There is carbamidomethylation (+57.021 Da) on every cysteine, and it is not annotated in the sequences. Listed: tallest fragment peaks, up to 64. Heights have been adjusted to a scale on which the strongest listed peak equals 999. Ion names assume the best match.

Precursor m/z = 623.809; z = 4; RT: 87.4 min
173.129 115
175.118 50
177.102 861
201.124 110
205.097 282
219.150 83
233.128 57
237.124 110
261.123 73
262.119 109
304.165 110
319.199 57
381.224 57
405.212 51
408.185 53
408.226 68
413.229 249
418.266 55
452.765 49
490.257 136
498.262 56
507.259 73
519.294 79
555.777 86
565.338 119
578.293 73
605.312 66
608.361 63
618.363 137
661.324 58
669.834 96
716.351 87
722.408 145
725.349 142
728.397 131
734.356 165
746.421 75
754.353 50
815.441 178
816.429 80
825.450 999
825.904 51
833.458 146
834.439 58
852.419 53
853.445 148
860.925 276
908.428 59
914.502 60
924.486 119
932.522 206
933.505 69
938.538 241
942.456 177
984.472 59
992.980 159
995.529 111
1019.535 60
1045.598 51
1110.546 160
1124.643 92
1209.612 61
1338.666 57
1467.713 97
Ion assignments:
173.129	int VT-CO
177.102	a2
201.124	int VT
205.097	b2
262.119	b3
304.165	int GFV
381.224	y3
405.212	int GFVT
498.262	y9^2
555.777	y10^2
605.312	y11^2
608.361	y5
661.324	y12-NH3^2
669.834	y12^2
722.408	y6
725.349	y13-H2O^2
734.356	y13^2
754.353	b7-H2O
852.419	y16-NH3^2
853.445	y7
860.925	y16^2
908.428	b9-H2O
924.486	y8
942.456	y17^2
984.472	y18-NH3^2
992.980	y18^2
995.529	y9
1110.546	y10
1209.612	y11
1338.666	y12
1467.713	y13
Matches:
* GFGFVTYAT(-18.01)VEEVDAAMNARPHK [likely]
* GFGFVTYATVE(-18.01)EVDAAMNARPHK [long shot]
The fragments leave the site open.

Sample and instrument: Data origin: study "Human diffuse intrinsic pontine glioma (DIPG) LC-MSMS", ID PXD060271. Material from Homo sapiens was analysed. Recorded for this sample: material: cells; extract: anti-Flag immunoprecipitation. The proteins underwent trypsin digestion. Mass spectrometer: Q Exactive HF. Fragmentation method: HCD.